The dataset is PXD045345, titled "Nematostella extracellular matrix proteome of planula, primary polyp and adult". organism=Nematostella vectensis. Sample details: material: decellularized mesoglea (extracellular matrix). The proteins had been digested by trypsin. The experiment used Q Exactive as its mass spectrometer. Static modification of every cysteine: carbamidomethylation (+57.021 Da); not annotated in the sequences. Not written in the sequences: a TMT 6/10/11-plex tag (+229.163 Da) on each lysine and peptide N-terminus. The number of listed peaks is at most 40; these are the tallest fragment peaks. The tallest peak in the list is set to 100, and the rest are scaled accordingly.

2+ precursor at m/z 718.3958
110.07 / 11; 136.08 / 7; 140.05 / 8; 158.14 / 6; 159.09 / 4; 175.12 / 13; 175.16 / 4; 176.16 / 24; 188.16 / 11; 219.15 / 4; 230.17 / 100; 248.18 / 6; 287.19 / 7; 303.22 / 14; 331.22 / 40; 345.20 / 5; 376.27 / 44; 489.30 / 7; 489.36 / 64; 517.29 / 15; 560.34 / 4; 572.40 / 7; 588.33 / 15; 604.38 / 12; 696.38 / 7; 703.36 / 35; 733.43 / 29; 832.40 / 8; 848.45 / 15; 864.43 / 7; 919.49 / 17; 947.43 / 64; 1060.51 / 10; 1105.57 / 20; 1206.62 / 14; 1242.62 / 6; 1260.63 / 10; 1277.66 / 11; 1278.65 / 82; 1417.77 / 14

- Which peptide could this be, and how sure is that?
  1) TWADEDIK [0.99]

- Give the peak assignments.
  230.17 (tag ion), 947.43 (b6), 489.36 (y2), 376.27 (y1), 331.22 (b1), 703.36 (b4), 733.43 (y4), 1105.57 (y7), 919.49 (y6), 588.33 (b3), 517.29 (b2), 848.45 (y5), 303.22 (a1), 604.38 (y3), 1060.51 (b7), 832.40 (b5), 489.30 (a2), 159.09 (W immonium), 560.34 (a3)

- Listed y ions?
  y1, y2, y3, y4, y5, y6 and y7.

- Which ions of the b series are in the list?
  b1, b2, b3, b4, b5, b6 and b7.